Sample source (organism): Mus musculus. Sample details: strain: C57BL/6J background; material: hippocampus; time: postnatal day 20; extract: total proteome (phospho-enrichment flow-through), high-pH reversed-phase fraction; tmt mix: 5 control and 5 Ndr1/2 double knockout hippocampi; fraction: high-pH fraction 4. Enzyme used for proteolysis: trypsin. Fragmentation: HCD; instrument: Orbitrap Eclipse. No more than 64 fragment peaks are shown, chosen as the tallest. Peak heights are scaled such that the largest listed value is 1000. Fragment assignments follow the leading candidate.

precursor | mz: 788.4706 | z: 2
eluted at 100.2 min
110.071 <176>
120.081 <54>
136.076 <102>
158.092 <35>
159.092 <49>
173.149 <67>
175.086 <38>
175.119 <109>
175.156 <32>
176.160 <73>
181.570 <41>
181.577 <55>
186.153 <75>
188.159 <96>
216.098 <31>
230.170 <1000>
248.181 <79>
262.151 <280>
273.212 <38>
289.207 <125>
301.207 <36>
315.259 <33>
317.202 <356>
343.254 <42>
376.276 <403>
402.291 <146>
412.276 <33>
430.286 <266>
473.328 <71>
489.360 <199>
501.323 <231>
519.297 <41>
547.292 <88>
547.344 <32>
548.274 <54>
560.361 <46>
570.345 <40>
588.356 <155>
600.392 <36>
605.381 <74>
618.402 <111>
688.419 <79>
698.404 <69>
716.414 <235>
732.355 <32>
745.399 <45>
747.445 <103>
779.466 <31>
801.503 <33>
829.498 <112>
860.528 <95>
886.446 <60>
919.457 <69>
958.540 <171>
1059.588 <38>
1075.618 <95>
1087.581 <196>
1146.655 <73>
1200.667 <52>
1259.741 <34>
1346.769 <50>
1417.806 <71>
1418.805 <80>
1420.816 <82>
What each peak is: y1 +K(tmt) = 376.276, y2 +I = 489.360, y3 +E = 618.402, y4 +E = 747.445, y5 +L = 860.528, y7 +SQ = 1075.618, y8 +A = 1146.655, y9 +L = 1259.741, b1 +(tmt)-S = 317.202, b2 +L = 430.286, b3 +A = 501.323, b4 +S = 588.356, b5 +Q = 716.414, b6 +L = 829.498, b7 +E = 958.540, b8 +E = 1087.581, b9 +I = 1200.667, y3-H2O = 600.392, b2-H2O = 412.276, b4-H2O = 570.345, b5-H2O = 698.404, a1 = 289.207, a2 = 402.291, a3 = 473.328, a4 = 560.361, a5 = 688.419, a6 = 801.503, a8 = 1059.588, p-H2O 2+ = 779.466, internal SQ = 216.098, cleaved tag = 230.170
Shortlist:
#1 (tmt)-SLASQLEEIK(tmt) (confident)
Modified residues: a TMT 6/10/11-plex tag on the N-terminus and a TMT 6/10/11-plex tag on K10
Chemical formula: C64[13C]8H124N14[15N]2O22
Monoisotopic mass: 1574.9285 Da
Intensity explained: 67%
Cleavages seen: 9 of 9
Protein match: Leucine zipper protein 1 (Luzp1, Q8R4U7)
Position in protein: 336-345
Organism: Mus musculus
Neutral mass: 1574.927 Da
Stretches of unproven order: none